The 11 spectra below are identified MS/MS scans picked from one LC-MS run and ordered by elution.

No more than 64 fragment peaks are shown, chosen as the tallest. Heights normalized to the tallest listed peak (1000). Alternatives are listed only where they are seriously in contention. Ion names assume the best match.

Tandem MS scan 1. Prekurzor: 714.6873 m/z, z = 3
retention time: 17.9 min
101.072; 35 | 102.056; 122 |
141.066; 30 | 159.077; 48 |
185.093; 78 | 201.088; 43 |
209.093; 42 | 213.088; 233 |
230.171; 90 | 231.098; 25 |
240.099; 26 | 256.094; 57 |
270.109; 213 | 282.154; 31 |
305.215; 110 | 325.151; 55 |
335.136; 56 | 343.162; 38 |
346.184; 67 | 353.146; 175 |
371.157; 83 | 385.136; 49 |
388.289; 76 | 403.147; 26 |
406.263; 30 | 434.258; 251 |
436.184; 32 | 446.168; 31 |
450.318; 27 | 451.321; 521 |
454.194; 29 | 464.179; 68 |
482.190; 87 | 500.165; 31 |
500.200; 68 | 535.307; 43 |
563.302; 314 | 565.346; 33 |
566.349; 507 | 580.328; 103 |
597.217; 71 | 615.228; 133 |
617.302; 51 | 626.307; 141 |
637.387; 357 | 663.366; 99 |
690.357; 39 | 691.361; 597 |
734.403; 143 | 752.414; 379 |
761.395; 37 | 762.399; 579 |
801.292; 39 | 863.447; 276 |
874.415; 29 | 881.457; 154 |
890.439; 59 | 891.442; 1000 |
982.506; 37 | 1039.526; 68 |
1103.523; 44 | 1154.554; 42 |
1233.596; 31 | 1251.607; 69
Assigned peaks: 451.321 (y1 +K(+304.21)), 566.349 (y2 +D), 637.387 (y3 +A), 752.414 (y4 +D), 881.457 (y5 +E), 982.506 (y6 +T), 1039.526 (y7 +G), 1154.554 (y8 +D), 1251.607 (y9 +P), 626.307 (y9²⁺), 434.258 (b1 +(+304.21)-E), 563.302 (b2 +E), 691.361 (b3 +Q), 762.399 (b4 +A), 891.442 (b5 +E), 1103.523 (b7 +PD), 734.403 (y4-H2O), 863.447 (y5-H2O), 1233.596 (y9-H2O), 617.302 (y9-H2O²⁺), 874.415 (b5-NH3), 406.263 (a1), 535.307 (a2), 663.366 (a3), 141.066 (int. GT-H2O), 159.077 (int. GT), 185.093 (int. PD-CO), 201.088 (int. AE), 213.088 (int. PD), 231.098 (int. TE), 270.109 (int. PDG), 371.157 (int. PDGT), 403.147 (int. DGTE), 500.200 (int. PDGTE), 615.228 (int. PDGTED), 101.072 (immonium Q), 102.056 (immonium E), 305.215 (intact tag)
Best candidate: (+304.21)-EEQAEPDGTEDADK(+304.21)
Conf.: confident
Neutral mass: 2141.040 Da

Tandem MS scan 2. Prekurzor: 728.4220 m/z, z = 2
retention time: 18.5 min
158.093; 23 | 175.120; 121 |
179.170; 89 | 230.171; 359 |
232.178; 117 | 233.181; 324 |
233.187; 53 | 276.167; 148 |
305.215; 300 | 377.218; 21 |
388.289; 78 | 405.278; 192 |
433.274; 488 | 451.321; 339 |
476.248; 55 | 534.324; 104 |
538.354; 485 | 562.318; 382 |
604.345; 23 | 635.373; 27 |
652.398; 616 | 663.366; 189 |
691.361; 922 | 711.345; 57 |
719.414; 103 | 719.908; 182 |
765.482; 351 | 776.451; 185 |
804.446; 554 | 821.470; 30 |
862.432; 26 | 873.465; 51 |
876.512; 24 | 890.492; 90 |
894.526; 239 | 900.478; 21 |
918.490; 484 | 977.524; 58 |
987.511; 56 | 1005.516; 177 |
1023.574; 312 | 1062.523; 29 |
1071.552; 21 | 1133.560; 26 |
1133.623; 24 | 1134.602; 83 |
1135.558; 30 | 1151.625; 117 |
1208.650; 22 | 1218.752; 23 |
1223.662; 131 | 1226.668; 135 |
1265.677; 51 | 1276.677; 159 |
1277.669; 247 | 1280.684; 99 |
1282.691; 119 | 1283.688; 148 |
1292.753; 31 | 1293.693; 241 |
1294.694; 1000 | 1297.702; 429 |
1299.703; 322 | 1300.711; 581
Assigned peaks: 451.321 (y1 +K(+304.21)), 538.354 (y2 +S), 652.398 (y3 +N), 765.482 (y4 +L), 894.526 (y5 +E), 1023.574 (y6 +E), 433.274 (b1 +(+304.21)-Q), 562.318 (b2 +E), 691.361 (b3 +E), 804.446 (b4 +L), 918.490 (b5 +N), 1005.516 (b6 +S), 635.373 (y3-NH3), 876.512 (y5-H2O), 900.478 (b5-H2O), 987.511 (b6-H2O), 405.278 (a1), 534.324 (a2), 663.366 (a3), 776.451 (a4), 890.492 (a5), 977.524 (a6), 719.414 (p-H2O²⁺), 719.908 (p-NH3²⁺), 305.215 (intact tag)
Best candidate: (+304.21)-QEELNSK(+304.21)
Conf.: confident
Neutral mass: 1454.829 Da

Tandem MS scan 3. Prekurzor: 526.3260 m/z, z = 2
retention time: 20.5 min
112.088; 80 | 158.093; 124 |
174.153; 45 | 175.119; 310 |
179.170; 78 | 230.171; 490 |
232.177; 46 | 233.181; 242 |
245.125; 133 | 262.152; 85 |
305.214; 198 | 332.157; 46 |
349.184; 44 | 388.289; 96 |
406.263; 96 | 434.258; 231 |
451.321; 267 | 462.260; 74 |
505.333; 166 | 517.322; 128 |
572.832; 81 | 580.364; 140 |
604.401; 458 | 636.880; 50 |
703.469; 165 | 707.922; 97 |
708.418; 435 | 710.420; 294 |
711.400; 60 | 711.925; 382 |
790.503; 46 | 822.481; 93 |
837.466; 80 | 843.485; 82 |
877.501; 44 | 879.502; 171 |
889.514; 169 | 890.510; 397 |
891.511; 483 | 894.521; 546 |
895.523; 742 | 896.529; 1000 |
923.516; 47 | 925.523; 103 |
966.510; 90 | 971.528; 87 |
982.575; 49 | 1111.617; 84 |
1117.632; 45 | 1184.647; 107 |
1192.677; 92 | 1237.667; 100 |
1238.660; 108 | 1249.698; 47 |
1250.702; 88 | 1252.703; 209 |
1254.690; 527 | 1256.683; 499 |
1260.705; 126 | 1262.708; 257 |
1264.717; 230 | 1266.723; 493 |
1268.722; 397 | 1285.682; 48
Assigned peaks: 175.119 (y1 +R), 262.152 (y2 +S), 349.184 (y3 +S), 505.333 (b2 +(+304.21)-SL), 604.401 (b3 +V), 703.469 (b4 +V), 790.503 (b5 +S), 158.093 (y1-NH3), 245.125 (y2-NH3), 332.157 (y3-NH3), 517.322 (p-H2O²⁺), 112.088 (immonium R-NH3), 305.214 (intact tag)
Best candidate: (+304.21)-SLVVSSR
Conf.: fairly confident
Neutral mass: 1050.637 Da

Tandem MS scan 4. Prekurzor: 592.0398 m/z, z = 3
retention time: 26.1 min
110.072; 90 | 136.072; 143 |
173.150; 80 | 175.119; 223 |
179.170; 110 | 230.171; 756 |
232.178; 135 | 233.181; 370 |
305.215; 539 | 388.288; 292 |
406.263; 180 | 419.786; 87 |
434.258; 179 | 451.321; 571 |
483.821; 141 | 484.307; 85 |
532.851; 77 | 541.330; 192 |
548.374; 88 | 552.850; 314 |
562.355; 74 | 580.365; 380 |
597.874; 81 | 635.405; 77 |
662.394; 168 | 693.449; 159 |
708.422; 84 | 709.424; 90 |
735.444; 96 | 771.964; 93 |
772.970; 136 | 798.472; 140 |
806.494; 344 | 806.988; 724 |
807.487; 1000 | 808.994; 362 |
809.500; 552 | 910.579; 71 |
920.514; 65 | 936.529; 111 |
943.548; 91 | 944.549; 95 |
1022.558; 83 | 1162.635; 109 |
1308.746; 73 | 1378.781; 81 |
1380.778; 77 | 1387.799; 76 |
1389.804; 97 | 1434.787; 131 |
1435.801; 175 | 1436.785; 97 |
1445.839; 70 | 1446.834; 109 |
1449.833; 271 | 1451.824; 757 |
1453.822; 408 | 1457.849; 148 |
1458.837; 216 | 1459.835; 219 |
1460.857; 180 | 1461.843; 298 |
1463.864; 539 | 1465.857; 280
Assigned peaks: 451.321 (y1 +K(+304.21)), 580.365 (y2 +E), 693.449 (y3 +L), 807.487 (y4 +N), 936.529 (y5 +E), 406.263 (b1 +(+304.21)-T), 419.786 (b2²⁺ +K(+304.21)), 484.307 (b3²⁺ +E), 541.330 (b4²⁺ +N), 597.874 (b5²⁺ +L), 662.394 (b6²⁺ +E), 562.355 (y2-H2O), 305.215 (intact tag)
Best candidate: (+304.21)-TK(+304.21)ENLEK(+304.21)
Conf.: confident
Neutral mass: 1773.098 Da

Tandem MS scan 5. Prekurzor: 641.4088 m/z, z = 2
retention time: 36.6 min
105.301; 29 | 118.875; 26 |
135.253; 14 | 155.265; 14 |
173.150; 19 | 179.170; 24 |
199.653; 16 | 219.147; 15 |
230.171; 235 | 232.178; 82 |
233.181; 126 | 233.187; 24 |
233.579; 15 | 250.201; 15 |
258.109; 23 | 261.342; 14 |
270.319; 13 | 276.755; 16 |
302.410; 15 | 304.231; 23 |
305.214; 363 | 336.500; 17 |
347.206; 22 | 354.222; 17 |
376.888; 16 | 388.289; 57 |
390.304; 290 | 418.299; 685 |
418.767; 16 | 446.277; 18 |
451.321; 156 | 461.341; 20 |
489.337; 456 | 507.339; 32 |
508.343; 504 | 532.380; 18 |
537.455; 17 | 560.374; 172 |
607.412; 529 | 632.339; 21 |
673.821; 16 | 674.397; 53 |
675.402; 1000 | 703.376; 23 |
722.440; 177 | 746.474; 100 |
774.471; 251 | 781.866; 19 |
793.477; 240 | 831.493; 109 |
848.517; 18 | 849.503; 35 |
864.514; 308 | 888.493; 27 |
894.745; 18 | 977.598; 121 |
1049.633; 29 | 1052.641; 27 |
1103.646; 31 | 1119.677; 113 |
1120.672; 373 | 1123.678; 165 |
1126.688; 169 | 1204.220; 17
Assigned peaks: 451.321 (y1 +K(+304.21)), 508.343 (y2 +G), 607.412 (y3 +V), 722.440 (y4 +D), 793.477 (y5 +A), 864.514 (y6 +A), 418.299 (b1 +(+304.21)-L), 489.337 (b2 +A), 560.374 (b3 +A), 675.402 (b4 +D), 774.471 (b5 +V), 831.493 (b6 +G), 390.304 (a1), 461.341 (a2), 532.380 (a3), 746.474 (a5), 258.109 (int. AAD), 305.214 (intact tag)
Best candidate: (+304.21)-LAADVGK(+304.21)
Conf.: confident
Neutral mass: 1280.803 Da

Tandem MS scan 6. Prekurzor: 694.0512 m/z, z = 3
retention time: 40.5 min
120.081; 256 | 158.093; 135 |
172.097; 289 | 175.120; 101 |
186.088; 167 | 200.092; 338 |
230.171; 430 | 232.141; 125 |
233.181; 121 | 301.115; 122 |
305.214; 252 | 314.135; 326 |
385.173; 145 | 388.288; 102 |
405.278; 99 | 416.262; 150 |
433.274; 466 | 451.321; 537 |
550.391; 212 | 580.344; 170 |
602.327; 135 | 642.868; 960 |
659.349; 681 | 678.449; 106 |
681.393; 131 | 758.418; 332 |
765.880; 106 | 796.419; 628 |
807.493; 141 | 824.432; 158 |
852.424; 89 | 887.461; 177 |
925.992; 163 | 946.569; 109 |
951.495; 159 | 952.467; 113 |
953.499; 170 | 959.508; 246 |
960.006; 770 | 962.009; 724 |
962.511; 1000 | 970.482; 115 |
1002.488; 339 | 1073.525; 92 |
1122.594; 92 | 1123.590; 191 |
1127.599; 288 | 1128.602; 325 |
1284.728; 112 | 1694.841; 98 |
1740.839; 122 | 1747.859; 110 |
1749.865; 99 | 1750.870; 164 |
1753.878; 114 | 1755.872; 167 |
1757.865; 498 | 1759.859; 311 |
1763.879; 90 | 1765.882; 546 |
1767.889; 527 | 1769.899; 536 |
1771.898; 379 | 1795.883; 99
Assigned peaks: 451.321 (y1 +K(+304.21)), 550.391 (y2 +V), 678.449 (y3 +Q), 807.493 (y4 +E), 1284.728 (y8), 642.868 (y8²⁺), 824.432 (y11²⁺ +FTD), 433.274 (b1 +(+304.21)-Q), 580.344 (b2 +F), 681.393 (b3 +T), 796.419 (b4 +D), 970.482 (b6 +SS), 765.880 (b10²⁺), 946.569 (y5-NH3), 952.467 (b6-H2O), 405.278 (a1), 120.081 (immonium F), 305.214 (intact tag)
Best candidate: (+304.21)-QFTDSSFREQVK(+304.21)
Conf.: confident
Neutral mass: 2079.132 Da

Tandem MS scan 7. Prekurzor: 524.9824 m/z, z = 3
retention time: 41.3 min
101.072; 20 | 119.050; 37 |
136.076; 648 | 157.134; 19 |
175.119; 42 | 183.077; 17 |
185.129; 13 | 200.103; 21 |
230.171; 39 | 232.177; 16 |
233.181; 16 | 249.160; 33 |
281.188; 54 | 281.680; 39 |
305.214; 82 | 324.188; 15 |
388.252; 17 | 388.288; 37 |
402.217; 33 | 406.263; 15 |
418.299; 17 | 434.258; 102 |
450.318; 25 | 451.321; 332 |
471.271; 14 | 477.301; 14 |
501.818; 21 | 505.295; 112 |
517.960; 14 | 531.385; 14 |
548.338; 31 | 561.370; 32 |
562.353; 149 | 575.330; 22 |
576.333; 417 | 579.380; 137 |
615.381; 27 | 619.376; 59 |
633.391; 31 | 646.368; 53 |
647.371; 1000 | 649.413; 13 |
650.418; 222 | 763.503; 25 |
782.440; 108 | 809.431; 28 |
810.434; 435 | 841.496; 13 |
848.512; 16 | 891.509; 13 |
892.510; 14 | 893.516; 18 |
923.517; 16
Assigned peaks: 451.321 (y1 +K(+304.21)), 579.380 (y2 +Q), 650.418 (y3 +A), 763.503 (y4 +I), 434.258 (b1 +(+304.21)-E), 505.295 (b2 +A), 576.333 (b3 +A), 647.371 (b4 +A), 810.434 (b5 +Y), 923.517 (b6 +I), 561.370 (y2-H2O), 562.353 (y2-NH3), 281.680 (y2-NH3²⁺), 633.391 (y3-NH3), 406.263 (a1), 477.301 (a2), 548.338 (a3), 619.376 (a4), 782.440 (a5), 157.134 (int. IA-CO), 185.129 (int. IA), 200.103 (int. AQ), 101.072 (immonium Q), 136.076 (immonium Y), 305.214 (intact tag)
Best candidate: (+304.21)-EAAAYIAQK(+304.21)
Conf.: confident
Neutral mass: 1571.925 Da

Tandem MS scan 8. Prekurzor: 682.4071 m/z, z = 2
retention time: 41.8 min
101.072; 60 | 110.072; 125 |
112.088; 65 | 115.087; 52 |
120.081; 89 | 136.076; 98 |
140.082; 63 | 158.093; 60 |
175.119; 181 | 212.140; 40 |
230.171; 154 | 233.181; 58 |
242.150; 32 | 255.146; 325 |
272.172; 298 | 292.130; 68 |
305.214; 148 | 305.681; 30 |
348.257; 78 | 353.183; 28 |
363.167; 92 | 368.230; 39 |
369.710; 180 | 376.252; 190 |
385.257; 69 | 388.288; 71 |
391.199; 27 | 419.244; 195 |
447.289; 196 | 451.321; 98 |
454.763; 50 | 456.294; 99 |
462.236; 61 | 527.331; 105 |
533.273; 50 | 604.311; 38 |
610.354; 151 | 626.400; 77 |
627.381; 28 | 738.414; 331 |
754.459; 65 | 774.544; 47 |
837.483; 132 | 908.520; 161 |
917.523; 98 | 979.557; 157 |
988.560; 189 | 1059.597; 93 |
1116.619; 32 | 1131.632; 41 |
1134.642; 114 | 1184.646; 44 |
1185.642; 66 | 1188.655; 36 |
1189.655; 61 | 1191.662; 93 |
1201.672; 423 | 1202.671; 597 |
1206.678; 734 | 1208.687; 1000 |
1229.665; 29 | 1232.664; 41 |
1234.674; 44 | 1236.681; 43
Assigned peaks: 175.119 (y1 +R), 272.172 (y2 +P), 385.257 (y3 +L), 456.294 (y4 +A), 527.331 (y5 +A), 626.400 (y6 +V), 754.459 (y7 +Q), 917.523 (y8 +Y), 988.560 (y9 +A), 376.252 (b1 +(+304.21)-A), 447.289 (b2 +A), 610.354 (b3 +Y), 738.414 (b4 +Q), 837.483 (b5 +V), 908.520 (b6 +A), 979.557 (b7 +A), 158.093 (y1-NH3), 255.146 (y2-NH3), 368.230 (y3-NH3), 348.257 (a1), 242.150 (int. VAA), 363.167 (int. AYQ), 391.199 (int. YQV), 462.236 (int. AYQV), 101.072 (immonium Q), 112.088 (immonium R-NH3), 136.076 (immonium Y), 305.214 (intact tag)
Best candidate: (+304.21)-AAYQVAALPR
Conf.: confident
Neutral mass: 1362.800 Da

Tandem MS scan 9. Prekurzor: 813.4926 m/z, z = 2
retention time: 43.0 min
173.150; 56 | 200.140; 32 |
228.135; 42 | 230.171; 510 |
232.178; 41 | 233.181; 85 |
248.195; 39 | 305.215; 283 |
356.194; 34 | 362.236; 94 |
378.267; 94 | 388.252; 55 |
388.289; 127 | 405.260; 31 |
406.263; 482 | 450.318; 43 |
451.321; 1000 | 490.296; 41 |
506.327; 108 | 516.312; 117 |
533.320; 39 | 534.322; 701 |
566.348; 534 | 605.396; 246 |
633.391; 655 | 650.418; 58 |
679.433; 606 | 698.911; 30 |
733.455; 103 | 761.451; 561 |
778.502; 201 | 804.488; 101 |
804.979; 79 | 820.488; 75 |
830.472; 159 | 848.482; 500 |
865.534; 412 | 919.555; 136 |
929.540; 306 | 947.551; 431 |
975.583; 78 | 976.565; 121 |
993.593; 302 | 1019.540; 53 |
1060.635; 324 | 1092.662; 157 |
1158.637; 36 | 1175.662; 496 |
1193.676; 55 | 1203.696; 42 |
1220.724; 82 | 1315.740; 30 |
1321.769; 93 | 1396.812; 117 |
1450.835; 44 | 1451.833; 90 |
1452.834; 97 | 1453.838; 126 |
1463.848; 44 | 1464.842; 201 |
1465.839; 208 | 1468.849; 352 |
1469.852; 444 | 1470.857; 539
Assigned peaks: 451.321 (y1 +K(+304.21)), 566.348 (y2 +D), 679.433 (y3 +I), 778.502 (y4 +V), 865.534 (y5 +S), 993.593 (y6 +Q), 1092.662 (y7 +V), 1220.724 (y8 +Q), 406.263 (b1 +(+304.21)-T), 534.322 (b2 +Q), 633.391 (b3 +V), 761.451 (b4 +Q), 848.482 (b5 +S), 947.551 (b6 +V), 1060.635 (b7 +I), 1175.662 (b8 +D), 975.583 (y6-H2O), 976.565 (y6-NH3), 1203.696 (y8-NH3), 516.312 (b2-H2O), 830.472 (b5-H2O), 929.540 (b6-H2O), 1158.637 (b8-NH3), 378.267 (a1), 506.327 (a2), 605.396 (a3), 733.455 (a4), 820.488 (a5), 919.555 (a6), 804.488 (p-H2O²⁺), 804.979 (p-NH3²⁺), 200.140 (int. QV-CO), 228.135 (int. QV), 356.194 (int. QVQ), 305.215 (intact tag)
Best candidate: (+304.21)-TQVQSVIDK(+304.21)
Conf.: confident
Neutral mass: 1624.971 Da

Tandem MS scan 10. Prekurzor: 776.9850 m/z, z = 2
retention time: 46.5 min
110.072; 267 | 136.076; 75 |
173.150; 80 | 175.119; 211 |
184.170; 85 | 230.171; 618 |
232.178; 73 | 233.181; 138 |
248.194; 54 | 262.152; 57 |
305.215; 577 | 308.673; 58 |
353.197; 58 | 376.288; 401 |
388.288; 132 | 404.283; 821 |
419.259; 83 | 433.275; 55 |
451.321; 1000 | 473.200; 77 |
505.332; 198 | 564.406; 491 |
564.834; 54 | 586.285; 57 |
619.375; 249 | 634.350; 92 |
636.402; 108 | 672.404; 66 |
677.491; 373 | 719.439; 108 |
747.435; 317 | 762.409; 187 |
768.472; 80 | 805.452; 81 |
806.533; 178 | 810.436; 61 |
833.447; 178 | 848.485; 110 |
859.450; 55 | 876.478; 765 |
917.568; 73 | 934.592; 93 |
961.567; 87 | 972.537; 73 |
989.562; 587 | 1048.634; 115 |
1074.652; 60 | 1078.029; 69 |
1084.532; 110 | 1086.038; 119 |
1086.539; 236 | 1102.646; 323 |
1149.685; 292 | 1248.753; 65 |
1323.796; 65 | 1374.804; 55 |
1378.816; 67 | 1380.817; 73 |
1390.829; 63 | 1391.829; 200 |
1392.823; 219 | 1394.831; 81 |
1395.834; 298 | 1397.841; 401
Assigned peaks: 451.321 (y1 +K(+304.21)), 564.406 (y2 +L), 677.491 (y3 +L), 806.533 (y4 +E), 934.592 (y5 +Q), 1048.634 (y6 +N), 1149.685 (y7 +T), 404.283 (b1 +(+304.21)-V), 505.332 (b2 +T), 619.375 (b3 +N), 747.435 (b4 +Q), 876.478 (b5 +E), 989.562 (b6 +L), 1102.646 (b7 +L), 917.568 (y5-NH3), 859.450 (b5-NH3), 972.537 (b6-NH3), 376.288 (a1), 719.439 (a4), 848.485 (a5), 961.567 (a6), 1074.652 (a7), 768.472 (p-NH3²⁺), 473.200 (int. TNQE), 305.215 (intact tag)
Best candidate: (+304.21)-VTNQELLK(+304.21)
Conf.: confident
Neutral mass: 1551.955 Da

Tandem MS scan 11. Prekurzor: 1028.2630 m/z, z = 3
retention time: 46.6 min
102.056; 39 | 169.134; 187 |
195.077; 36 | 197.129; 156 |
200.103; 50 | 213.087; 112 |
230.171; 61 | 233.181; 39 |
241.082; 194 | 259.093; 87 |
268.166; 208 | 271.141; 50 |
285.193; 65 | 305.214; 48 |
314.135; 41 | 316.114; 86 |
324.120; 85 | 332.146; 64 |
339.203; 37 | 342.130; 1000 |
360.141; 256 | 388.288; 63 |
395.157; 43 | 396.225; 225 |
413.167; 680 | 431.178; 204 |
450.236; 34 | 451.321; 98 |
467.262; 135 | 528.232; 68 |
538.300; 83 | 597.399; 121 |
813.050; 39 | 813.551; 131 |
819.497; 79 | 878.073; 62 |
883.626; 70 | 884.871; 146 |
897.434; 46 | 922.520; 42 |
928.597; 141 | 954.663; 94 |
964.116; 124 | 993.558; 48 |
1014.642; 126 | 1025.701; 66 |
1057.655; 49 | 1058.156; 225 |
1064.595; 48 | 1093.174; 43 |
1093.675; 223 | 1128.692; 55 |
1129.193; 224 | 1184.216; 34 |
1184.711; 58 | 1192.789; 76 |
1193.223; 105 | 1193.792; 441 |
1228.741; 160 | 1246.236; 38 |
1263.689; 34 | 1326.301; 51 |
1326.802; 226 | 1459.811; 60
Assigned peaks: 451.321 (y1 +K(+304.21)), 883.626 (y2 +K(+304.21)), 954.663 (y3 +A), 1025.701 (y4 +A), 1193.792 (y6 +PA), 597.399 (y6²⁺), 813.551 (y7²⁺ +K(+304.21)), 878.073 (y8²⁺ +E), 928.597 (y9²⁺ +T), 964.116 (y10²⁺ +A), 1014.642 (y11²⁺ +T), 1058.156 (y12²⁺ +S), 1093.675 (y13²⁺ +A), 1129.193 (y14²⁺ +A), 1193.223 (y15²⁺ +Q), 1228.741 (y16²⁺ +A), 1326.802 (y18²⁺ +PV), 259.093 (b2 +(+42.01)-SE), 360.141 (b3 +T), 431.178 (b4 +A), 528.232 (b5 +P), 897.434 (b9), 1184.216 (y15-H2O²⁺), 1184.711 (y15-NH3²⁺), 241.082 (b2-H2O), 342.130 (b3-H2O), 413.167 (b4-H2O), 102.056 (a1), 332.146 (a3), 169.134 (int. PV-CO), 197.129 (int. PV), 200.103 (int. AQ), 268.166 (int. APV), 271.141 (int. AQA), 339.203 (int. APVA), 396.225 (int. PVAQ), 467.262 (int. PVAQA), 538.300 (int. PVAQAA), 305.214 (intact tag)
Best candidate: (+42.01)-SETAPVAQAASTATEK(+304.21)PAAAK(+304.21)K(+304.21)
Conf.: confident
Neutral mass: 3081.767 Da

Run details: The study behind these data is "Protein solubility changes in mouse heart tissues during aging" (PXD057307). The sample was taken from Mus musculus. Experimental condition: material: heart tissue; fraction: 40. Cleaved with trypsin. Fragmentation: HCD; instrument: Q Exactive HF.